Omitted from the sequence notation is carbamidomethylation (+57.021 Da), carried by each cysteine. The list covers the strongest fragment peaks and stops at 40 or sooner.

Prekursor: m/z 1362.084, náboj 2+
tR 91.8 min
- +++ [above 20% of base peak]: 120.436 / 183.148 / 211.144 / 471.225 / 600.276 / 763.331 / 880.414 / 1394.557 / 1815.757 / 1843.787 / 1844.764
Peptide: RGSSDNGGMCGIAMQASYPLMEEYV
Posterior probability: 60%
Other contenders: something else (40%)
Marked peaks: PLME internal at 471.225, PLMEEY internal at 763.331, y7 at 880.414, b14 at 1394.557, a18 at 1815.757, b18 at 1843.787, y16-NH3 at 1844.764

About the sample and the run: The sample was taken from Solanum lycopersicum. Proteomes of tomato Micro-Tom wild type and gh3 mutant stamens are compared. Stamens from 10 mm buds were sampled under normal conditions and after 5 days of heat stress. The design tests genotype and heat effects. Experimental condition: strain: Micro-Tom; material: stamens from 10 mm floral buds. The digesting enzyme was trypsin. Data were collected on Q Exactive.